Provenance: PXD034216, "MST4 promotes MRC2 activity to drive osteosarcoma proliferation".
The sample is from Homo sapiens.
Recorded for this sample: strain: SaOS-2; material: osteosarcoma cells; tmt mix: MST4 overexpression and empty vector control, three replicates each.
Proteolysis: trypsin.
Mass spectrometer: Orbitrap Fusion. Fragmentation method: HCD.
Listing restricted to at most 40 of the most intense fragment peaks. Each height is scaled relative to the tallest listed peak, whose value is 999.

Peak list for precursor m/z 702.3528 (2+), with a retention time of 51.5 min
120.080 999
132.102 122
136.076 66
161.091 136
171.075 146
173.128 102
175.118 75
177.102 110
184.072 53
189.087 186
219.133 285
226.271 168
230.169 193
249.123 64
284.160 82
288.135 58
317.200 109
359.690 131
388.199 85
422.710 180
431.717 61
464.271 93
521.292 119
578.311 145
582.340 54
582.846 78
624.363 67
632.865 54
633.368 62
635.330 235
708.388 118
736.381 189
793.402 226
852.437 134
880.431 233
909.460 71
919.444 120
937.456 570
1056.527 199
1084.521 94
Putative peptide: (+229.16)-SFGGGTGSGFTSL
Estimated probability: 99%
Modifications: a TMT 6/10/11-plex tag on the N-terminus
Formula: C59[13C]4H95N14[15N]O21
Bond coverage: 12 of 12
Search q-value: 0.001
Peptide ends: one end was not made by the enzyme
Order not fixed by the main ion series: none
Fragment ions:
| m/z | ion |
|---|---|
| 132.102 | y1 |
| 219.133 | y2 |
| 317.200 | b1 |
| 464.271 | b2 |
| 521.292 | b3 |
| 578.311 | b4 |
| 635.330 | b5 |
| 736.381 | b6 |
| 793.402 | b7 |
| 880.431 | b8 |
| 937.456 | b9 |
| 1084.521 | b10 |
| 919.444 | b9-H2O |
| 708.388 | a6 |
| 852.437 | a8 |
| 909.460 | a9 |
| 1056.527 | a10 |
| 161.091 | int(TS-CO) |
| 171.075 | int(TS-H2O) |
| 189.087 | int(TS) |
| 249.123 | int(FT) |
| 120.080 | immonium F |
| 230.169 | cleaved tag |